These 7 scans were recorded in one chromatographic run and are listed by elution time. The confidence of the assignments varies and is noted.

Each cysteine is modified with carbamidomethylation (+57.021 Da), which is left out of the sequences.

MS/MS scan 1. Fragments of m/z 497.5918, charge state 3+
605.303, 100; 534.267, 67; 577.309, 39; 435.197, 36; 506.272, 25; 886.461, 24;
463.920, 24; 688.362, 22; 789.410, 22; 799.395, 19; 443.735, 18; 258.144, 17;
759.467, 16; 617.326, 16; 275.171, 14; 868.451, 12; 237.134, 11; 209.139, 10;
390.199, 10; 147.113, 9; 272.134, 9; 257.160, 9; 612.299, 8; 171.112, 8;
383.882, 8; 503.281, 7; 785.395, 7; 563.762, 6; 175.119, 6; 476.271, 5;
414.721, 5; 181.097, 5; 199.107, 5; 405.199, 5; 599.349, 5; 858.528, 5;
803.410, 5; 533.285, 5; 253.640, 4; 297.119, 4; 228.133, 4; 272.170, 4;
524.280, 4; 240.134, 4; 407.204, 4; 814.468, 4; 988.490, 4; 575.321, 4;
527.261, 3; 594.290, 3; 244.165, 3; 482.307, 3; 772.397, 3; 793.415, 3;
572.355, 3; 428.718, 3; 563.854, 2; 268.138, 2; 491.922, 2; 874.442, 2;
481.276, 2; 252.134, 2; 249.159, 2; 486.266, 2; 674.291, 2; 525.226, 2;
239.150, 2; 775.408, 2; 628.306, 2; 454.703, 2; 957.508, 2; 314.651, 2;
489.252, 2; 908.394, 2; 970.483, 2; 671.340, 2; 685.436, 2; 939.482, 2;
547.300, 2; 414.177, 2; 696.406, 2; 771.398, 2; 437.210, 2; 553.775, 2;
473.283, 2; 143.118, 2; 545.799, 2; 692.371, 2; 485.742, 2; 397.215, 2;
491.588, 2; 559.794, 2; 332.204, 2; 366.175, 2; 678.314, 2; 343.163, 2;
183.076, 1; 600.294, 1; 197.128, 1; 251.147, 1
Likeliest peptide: RDYVAPTANLDQK (confident)
PTMs: none; Theoretical neutral mass: 1489.7525 Da; Protein: Staphylococcal nuclease domain-containing protein 1 (SND1, Q7KZF4); Measured neutral mass: 1489.754 Da
Identified fragments: [(147.113, "y1"), (275.171, "y2"), (390.199, "y3"), (503.281, "y4"), (617.326, "y5"), (688.362, "y6"), (789.410, "y7"), (886.461, "y8"), (443.735, "y8^2"), (957.508, "y9"), (272.134, "b2"), (435.197, "b3"), (534.267, "b4"), (605.303, "b5"), (803.410, "b7"), (874.442, "b8"), (988.490, "b9"), (257.160, "y2-H2O"), (258.144, "y2-NH3"), (600.294, "y5-NH3"), (671.340, "y6-NH3"), (771.398, "y7-H2O"), (868.451, "y8-H2O"), (939.482, "y9-H2O"), (785.395, "b7-H2O"), (428.718, "b8-H2O^2"), (970.483, "b9-H2O"), (485.742, "b9-H2O^2"), (407.204, "a3"), (506.272, "a4"), (577.309, "a5"), (775.408, "a7"), (491.588, "precursor-H2O^3"), (143.118, "int. VA-CO"), (171.112, "int. VA"), (181.097, "int. PT-H2O"), (199.107, "int. PT"), (228.133, "int. NL"), (343.163, "int. NLD"), (612.299, "int. PTANLD"), (491.922, "precursor-H2O^3 M+1")]

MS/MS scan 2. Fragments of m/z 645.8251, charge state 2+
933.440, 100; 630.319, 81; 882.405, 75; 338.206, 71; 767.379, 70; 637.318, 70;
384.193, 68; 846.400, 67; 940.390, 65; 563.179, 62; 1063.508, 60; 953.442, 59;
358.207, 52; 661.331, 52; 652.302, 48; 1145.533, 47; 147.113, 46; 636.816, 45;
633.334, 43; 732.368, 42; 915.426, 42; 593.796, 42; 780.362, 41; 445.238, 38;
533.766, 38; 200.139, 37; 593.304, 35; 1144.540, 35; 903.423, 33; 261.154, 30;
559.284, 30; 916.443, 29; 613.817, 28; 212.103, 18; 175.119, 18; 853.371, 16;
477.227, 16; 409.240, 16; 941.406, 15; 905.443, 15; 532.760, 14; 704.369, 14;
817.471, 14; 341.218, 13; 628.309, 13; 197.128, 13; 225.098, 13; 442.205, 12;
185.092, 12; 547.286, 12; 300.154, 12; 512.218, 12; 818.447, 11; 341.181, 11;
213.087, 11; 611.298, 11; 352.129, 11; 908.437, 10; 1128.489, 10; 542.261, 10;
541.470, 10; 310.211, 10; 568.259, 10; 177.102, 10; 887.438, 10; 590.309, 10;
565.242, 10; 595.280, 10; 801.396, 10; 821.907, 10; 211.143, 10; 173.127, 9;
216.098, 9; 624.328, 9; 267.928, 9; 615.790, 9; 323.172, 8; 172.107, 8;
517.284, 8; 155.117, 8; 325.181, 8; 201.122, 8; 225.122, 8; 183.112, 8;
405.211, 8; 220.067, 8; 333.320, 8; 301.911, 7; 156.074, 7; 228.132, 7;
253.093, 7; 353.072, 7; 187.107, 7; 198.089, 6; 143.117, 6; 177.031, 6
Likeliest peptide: (pyro)-QLLADHANSPNK (confident)
PTMs: cyclisation to pyroglutamate on the N-terminus; Theoretical neutral mass: 1289.6364 Da; Protein: Trifunctional enzyme subunit alpha, mitochondrial (HADHA, P40939); Measured neutral mass: 1289.636 Da
Identified fragments: [(147.113, "y1"), (261.154, "y2"), (358.207, "y3"), (445.238, "y4"), (559.284, "y5"), (630.319, "y6"), (767.379, "y7"), (384.193, "y7^2"), (882.405, "y8"), (953.442, "y9"), (477.227, "y9^2"), (533.766, "y10^2"), (590.309, "y11^2"), (225.122, "b2"), (338.206, "b3"), (409.240, "b4"), (661.331, "b6"), (732.368, "b7"), (846.400, "b8"), (933.440, "b9"), (1144.540, "b11"), (341.181, "y3-NH3"), (542.261, "y5-NH3"), (915.426, "b9-H2O"), (197.128, "a2"), (310.211, "a3"), (633.334, "a6"), (704.369, "a7"), (905.443, "a9"), (636.816, "precursor-H2O^2"), (637.318, "precursor-NH3^2"), (185.092, "int. SP"), (212.103, "int. PN"), (225.098, "int. DH-CO"), (253.093, "int. DH"), (300.154, "int. LAD")]

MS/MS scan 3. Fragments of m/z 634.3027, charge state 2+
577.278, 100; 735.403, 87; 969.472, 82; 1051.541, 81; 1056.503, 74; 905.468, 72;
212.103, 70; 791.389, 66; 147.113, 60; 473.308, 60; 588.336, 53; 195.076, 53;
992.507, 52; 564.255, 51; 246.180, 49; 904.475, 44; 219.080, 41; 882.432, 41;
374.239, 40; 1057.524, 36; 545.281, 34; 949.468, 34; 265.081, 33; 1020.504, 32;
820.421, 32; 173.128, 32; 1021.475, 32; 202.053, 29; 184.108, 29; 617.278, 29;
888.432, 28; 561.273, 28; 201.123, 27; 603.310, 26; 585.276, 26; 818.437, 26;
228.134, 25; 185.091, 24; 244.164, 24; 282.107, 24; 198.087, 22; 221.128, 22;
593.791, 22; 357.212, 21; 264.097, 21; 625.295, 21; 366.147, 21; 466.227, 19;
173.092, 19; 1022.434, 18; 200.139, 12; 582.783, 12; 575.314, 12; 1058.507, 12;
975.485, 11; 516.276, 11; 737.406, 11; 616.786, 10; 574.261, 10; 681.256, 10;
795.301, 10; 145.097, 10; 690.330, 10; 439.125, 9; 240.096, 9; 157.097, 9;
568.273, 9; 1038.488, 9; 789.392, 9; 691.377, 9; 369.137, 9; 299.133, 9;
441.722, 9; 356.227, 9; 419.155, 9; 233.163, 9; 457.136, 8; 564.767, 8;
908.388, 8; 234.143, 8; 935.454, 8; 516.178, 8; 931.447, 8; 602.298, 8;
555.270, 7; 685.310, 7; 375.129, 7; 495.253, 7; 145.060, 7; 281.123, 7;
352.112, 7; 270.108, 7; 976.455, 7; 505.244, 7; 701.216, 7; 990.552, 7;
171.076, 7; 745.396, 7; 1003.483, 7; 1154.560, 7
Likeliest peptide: NPSSM(ox)FDVQVK (confident)
PTMs: oxidation on M5; Theoretical neutral mass: 1266.5914 Da; Protein: Glycogen phosphorylase, liver form (PYGL, P06737); Measured neutral mass: 1266.591 Da
Identified fragments: [(147.113, "y1"), (246.180, "y2"), (374.239, "y3"), (473.308, "y4"), (588.336, "y5"), (735.403, "y6"), (882.432, "y7"), (441.722, "y7^2"), (969.472, "y8"), (1056.503, "y9"), (577.278, "y10^2"), (212.103, "b2"), (299.133, "b3"), (795.301, "b7"), (1022.434, "b9"), (356.227, "y3-H2O"), (357.212, "y3-NH3"), (818.437, "y7-CH4SO"), (905.468, "y8-CH4SO"), (992.507, "y9-CH4SO"), (1038.488, "y9-H2O"), (545.281, "y10-CH4SO^2"), (568.273, "y10-H2O^2"), (195.076, "b2-NH3"), (281.123, "b3-H2O"), (282.107, "b3-NH3"), (369.137, "b4-NH3"), (516.178, "b5-NH3"), (184.108, "a2"), (625.295, "precursor-H2O^2"), (681.256, "int. PSSM(ox)FD")]

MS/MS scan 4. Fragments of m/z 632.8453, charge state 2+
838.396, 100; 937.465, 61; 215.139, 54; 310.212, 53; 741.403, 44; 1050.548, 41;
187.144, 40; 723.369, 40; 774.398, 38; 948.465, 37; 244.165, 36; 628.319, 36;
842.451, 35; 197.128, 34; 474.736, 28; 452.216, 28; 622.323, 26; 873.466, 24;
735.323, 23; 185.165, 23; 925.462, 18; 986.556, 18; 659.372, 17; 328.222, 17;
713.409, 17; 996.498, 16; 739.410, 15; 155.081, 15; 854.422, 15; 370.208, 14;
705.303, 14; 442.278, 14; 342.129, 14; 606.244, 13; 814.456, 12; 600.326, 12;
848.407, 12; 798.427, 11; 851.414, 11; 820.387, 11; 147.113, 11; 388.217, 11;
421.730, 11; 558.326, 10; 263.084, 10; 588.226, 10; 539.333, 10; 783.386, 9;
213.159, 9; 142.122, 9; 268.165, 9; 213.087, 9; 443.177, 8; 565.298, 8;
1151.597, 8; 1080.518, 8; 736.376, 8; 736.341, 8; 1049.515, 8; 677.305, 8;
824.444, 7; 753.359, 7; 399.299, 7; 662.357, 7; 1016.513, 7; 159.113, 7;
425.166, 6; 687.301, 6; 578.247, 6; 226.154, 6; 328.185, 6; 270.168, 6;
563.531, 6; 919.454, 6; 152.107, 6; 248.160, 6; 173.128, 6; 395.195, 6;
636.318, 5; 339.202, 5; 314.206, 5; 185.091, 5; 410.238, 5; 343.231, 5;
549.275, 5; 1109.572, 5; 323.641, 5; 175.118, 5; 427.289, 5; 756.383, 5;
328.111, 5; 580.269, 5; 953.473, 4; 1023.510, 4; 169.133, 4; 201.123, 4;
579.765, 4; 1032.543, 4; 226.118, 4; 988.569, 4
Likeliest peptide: LTLVDTGIGM(ox)TK (possible) / LTIVDTGIGM(ox)TK (possible)
Mass alone cannot separate the I and L versions.
Measured neutral mass: 1263.676 Da
Identified fragments for the leading candidate: [(147.113, "y1"), (248.160, "y2"), (395.195, "y3"), (452.216, "y4"), (565.298, "y5"), (622.323, "y6"), (723.369, "y7"), (838.396, "y8"), (937.465, "y9"), (1050.548, "y10"), (1151.597, "y11"), (215.139, "b2"), (328.222, "b3"), (427.289, "b4"), (388.217, "y4-CH4SO"), (558.326, "y6-CH4SO"), (659.372, "y7-CH4SO"), (774.398, "y8-CH4SO"), (820.387, "y8-H2O"), (873.466, "y9-CH4SO"), (919.454, "y9-H2O"), (986.556, "y10-CH4SO"), (1032.543, "y10-H2O"), (197.128, "b2-H2O"), (310.212, "b3-H2O"), (187.144, "a2"), (399.299, "a4"), (314.206, "int. TLV"), (328.185, "int. LVD")]

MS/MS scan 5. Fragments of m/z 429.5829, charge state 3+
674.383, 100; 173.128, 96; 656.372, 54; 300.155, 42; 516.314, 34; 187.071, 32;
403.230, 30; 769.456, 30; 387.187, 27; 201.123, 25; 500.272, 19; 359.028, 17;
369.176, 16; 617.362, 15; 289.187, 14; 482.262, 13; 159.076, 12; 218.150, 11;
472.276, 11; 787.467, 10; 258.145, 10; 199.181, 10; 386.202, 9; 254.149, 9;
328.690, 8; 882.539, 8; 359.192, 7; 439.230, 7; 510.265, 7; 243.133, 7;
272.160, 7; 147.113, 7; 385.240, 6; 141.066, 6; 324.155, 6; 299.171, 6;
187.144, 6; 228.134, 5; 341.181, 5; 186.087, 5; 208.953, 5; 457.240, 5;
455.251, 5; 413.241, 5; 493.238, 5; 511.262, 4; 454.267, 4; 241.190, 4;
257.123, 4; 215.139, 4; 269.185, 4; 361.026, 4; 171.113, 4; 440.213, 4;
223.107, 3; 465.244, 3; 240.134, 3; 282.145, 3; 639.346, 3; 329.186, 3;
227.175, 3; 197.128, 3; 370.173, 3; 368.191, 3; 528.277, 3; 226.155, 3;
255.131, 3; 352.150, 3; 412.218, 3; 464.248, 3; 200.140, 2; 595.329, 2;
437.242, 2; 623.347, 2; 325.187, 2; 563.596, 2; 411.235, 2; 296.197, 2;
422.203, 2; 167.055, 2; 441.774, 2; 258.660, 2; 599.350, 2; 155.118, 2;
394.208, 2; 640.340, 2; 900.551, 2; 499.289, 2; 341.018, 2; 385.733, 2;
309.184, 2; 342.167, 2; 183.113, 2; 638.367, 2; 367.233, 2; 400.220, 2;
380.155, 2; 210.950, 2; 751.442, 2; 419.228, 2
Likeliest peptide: SLGELIGTLNAAK (confident)
PTMs: none; Theoretical neutral mass: 1285.7242 Da; Protein: Triosephosphate isomerase (TPI1, P60174); Measured neutral mass: 1285.727 Da
Identified fragments: [(147.113, "y1"), (218.150, "y2"), (289.187, "y3"), (403.230, "y4"), (516.314, "y5"), (258.660, "y5^2"), (617.362, "y6"), (309.184, "y6^2"), (674.383, "y7"), (787.467, "y8"), (900.551, "y9"), (201.123, "b2"), (258.145, "b3"), (387.187, "b4"), (500.272, "b5"), (200.140, "y2-H2O"), (272.160, "y3-NH3"), (386.202, "y4-NH3"), (499.289, "y5-NH3"), (599.350, "y6-H2O"), (656.372, "y7-H2O"), (328.690, "y7-H2O^2"), (329.186, "y7-NH3^2"), (769.456, "y8-H2O"), (882.539, "y9-H2O"), (441.774, "y9-H2O^2"), (183.113, "b2-H2O"), (240.134, "b3-H2O"), (369.176, "b4-H2O"), (482.262, "b5-H2O"), (173.128, "a2"), (359.192, "a4"), (472.276, "a5"), (141.066, "int. GT-H2O"), (159.076, "int. GT"), (171.113, "int. LG"), (186.087, "int. NA"), (187.071, "int. GE"), (187.144, "int. TL-CO"), (197.128, "int. TL-H2O"), (199.181, "int. LI-CO"), (215.139, "int. TL"), (227.175, "int. LI"), (228.134, "int. LN"), (243.133, "int. EL"), (257.123, "int. NAA"), (282.145, "int. LGE-H2O"), (299.171, "int. LNA"), (300.155, "int. LGE"), (400.220, "int. TLNA"), (413.241, "int. LGEL")]

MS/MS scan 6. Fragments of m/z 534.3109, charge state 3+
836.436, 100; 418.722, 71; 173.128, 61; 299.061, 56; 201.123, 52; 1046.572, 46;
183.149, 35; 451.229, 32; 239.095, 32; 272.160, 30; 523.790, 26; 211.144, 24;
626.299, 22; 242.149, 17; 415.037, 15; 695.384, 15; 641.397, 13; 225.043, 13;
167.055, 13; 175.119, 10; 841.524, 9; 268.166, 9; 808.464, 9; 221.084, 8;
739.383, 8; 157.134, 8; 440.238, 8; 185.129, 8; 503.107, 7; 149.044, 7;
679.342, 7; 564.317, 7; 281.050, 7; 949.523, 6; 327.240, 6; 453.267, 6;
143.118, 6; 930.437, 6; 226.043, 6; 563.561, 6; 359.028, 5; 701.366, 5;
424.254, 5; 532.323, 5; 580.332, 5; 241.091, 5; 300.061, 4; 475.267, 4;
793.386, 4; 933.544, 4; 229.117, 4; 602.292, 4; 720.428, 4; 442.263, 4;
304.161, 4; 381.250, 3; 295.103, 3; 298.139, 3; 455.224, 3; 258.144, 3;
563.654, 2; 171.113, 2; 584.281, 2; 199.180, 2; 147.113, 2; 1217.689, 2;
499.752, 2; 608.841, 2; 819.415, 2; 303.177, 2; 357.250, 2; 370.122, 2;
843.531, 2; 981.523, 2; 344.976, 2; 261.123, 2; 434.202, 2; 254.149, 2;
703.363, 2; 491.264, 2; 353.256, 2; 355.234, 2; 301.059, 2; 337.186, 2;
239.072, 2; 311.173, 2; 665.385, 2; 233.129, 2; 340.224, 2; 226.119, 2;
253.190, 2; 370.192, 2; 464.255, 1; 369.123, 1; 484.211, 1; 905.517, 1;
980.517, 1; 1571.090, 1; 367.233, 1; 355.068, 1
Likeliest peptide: SLALGLPLPLGEHAGR (confident)
PTMs: none; Theoretical neutral mass: 1599.9097 Da; Protein: Enhancer of mRNA-decapping protein 3 (EDC3, Q96F86); Measured neutral mass: 1599.911 Da
Identified fragments: [(175.119, "y1"), (303.177, "y3"), (440.238, "y4"), (626.299, "y6"), (739.383, "y7"), (370.192, "y7^2"), (836.436, "y8"), (418.722, "y8^2"), (949.523, "y9"), (475.267, "y9^2"), (1046.572, "y10"), (523.790, "y10^2"), (580.332, "y11^2"), (608.841, "y12^2"), (665.385, "y13^2"), (201.123, "b2"), (272.160, "b3"), (442.263, "b5"), (819.415, "y8-NH3"), (254.149, "b3-H2O"), (367.233, "b4-H2O"), (424.254, "b5-H2O"), (173.128, "a2"), (143.118, "int. LG-CO"), (157.134, "int. LA-CO"), (171.113, "int. LG"), (183.149, "int. LP-CO"), (185.129, "int. LA"), (211.144, "int. LP"), (242.149, "int. ALG"), (268.166, "int. GLP"), (355.234, "int. LALG"), (381.250, "int. LGLP")]

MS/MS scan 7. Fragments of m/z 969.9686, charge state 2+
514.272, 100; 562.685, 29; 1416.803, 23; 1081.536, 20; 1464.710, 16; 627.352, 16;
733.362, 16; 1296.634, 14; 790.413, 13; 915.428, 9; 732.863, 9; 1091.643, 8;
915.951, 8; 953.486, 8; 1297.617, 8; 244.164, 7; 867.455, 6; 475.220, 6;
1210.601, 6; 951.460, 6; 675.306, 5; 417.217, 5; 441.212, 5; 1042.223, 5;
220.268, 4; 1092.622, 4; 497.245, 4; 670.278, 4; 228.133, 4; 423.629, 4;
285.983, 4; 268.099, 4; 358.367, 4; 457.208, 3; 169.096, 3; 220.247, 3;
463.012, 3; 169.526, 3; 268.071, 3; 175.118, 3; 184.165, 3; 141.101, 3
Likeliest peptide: (pyro)-QISYPASQGAYYIPGQGR (confident)
PTMs: cyclisation to pyroglutamate on the N-terminus; Theoretical neutral mass: 1937.9272 Da; Protein: Eukaryotic translation initiation factor 4 gamma 1 (EIF4G1, Q04637); Measured neutral mass: 1937.923 Da
Identified fragments: [(175.118, "y1"), (417.217, "y4"), (514.272, "y5"), (627.352, "y6"), (790.413, "y7"), (953.486, "y8"), (1081.536, "y10"), (1296.634, "y12"), (1464.710, "y14"), (732.863, "y14^2"), (475.220, "b4"), (915.428, "b9"), (497.245, "y5-NH3"), (457.208, "b4-H2O"), (141.101, "int. PA-CO"), (169.096, "int. PA")]

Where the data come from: Sample species: Homo sapiens. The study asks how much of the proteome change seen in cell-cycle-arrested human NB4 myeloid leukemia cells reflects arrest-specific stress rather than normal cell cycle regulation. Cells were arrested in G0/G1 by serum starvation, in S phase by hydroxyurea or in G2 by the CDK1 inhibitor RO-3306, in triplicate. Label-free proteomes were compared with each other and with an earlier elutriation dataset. Experimental condition: strain: NB4; material: cells; medium: RPMI-1640; method: label-free nanoLC-MS/MS, Q Exactive, Top10 HCD. The experiment used HCD for fragmentation.